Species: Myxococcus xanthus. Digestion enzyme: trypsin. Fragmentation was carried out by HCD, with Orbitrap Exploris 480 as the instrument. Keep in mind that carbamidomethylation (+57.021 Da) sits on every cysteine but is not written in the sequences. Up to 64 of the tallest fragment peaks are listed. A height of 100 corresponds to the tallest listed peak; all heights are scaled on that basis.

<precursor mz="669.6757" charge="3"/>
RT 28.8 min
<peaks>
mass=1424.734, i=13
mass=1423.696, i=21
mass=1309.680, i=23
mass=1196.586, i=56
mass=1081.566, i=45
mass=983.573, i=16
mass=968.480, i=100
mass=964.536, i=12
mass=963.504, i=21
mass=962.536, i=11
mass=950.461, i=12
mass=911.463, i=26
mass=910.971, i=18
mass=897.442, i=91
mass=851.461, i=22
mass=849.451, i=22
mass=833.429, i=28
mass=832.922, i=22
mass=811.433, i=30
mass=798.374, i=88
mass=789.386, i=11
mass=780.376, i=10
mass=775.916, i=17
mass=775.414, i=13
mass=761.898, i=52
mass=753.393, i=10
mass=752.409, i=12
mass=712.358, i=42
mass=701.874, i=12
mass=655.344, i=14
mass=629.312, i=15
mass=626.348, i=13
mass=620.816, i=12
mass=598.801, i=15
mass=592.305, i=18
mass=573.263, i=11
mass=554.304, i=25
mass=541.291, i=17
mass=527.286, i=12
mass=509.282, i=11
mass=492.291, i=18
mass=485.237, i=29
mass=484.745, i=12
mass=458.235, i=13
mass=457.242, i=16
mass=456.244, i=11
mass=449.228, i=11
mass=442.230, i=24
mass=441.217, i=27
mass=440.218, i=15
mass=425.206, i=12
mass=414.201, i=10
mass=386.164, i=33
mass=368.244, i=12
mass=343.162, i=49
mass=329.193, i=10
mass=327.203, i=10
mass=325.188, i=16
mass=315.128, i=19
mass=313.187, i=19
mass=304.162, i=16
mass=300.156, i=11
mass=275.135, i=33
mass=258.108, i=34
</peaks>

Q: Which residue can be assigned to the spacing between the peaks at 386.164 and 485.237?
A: A difference of 99.073 is observed; it matches valine (V), residue mass 99.068.

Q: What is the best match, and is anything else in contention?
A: AADQVVNLDLAVEDLHER - 99%

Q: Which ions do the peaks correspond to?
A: 258.108 = b3, 300.156 = int(DLA), 304.162 = y2, 313.187 = int(VVN), 315.128 = int(ADQ), 327.203 = int(QVV), 343.162 = int(DQV), 386.164 = b4, 414.201 = int(ADQV), 440.218 = y7-H2O 2+, 441.217 = y3, 442.230 = int(DQVV), 449.228 = y7 2+, 456.244 = int(NLDL), 457.242 = a5, 484.745 = y8 2+, 485.237 = b5, 541.291 = y9 2+, 554.304 = y4, 598.801 = y10 2+, 655.344 = y11 2+, 712.358 = y12 2+, 753.393 = y13-NH3 2+, 761.898 = y13 2+, 780.376 = y6-H2O, 798.374 = y6, 811.433 = b8, 897.442 = y7, 950.461 = y8-H2O, 968.480 = y8, 1081.566 = y9, 1196.586 = y10, 1309.680 = y11

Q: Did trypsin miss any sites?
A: Zero.

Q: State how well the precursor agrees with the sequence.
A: m/z (calc) = 669.6762; error = -0.8 ppm.